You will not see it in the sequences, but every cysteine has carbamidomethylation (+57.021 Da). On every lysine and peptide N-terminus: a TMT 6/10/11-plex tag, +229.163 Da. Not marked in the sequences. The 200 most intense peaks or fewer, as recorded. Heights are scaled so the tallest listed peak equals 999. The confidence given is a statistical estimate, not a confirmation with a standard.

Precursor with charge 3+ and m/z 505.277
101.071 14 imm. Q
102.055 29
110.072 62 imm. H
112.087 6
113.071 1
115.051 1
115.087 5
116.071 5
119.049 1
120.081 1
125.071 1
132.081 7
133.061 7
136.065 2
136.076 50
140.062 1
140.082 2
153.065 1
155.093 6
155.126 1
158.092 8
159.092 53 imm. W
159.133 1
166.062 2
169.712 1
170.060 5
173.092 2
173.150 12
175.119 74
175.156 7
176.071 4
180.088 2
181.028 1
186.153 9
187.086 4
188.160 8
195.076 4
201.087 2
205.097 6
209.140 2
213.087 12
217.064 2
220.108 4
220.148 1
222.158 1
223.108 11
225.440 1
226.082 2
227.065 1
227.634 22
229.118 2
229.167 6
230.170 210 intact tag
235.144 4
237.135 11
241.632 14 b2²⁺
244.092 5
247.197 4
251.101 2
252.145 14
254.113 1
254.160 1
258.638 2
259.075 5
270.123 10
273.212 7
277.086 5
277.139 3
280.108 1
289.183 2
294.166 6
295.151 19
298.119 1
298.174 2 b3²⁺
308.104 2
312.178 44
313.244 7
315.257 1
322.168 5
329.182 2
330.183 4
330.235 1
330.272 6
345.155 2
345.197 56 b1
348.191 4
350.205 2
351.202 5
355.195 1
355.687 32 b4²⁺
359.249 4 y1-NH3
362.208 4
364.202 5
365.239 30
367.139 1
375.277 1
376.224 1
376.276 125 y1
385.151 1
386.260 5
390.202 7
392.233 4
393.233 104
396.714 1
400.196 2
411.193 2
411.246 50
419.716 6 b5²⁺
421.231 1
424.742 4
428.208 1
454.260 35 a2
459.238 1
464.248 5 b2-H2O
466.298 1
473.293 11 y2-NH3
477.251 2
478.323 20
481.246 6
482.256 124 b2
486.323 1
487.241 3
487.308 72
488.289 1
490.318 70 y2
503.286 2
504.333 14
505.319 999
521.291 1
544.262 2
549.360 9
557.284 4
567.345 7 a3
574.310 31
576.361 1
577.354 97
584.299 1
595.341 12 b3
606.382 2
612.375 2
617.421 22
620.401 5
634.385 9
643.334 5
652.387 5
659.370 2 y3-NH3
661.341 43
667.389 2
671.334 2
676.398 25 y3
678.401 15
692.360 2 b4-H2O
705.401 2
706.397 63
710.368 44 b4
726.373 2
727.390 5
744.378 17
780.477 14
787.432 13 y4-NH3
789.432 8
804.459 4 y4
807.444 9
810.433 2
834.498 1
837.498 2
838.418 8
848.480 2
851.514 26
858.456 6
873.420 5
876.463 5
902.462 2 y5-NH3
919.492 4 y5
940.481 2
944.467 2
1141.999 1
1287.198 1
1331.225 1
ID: DHIDQWNK
Estimated confidence: 99%
Modifications: only the fixed ones; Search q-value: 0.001; Peptide ends: one end was not made by the enzyme

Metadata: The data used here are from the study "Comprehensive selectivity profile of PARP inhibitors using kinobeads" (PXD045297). Species: Homo sapiens. Sample details: material: lysate mix of HEK293, K-562, HepG2 cells and placenta; method: kinobeads pull-down, TMT labelled. Digestion protease: trypsin.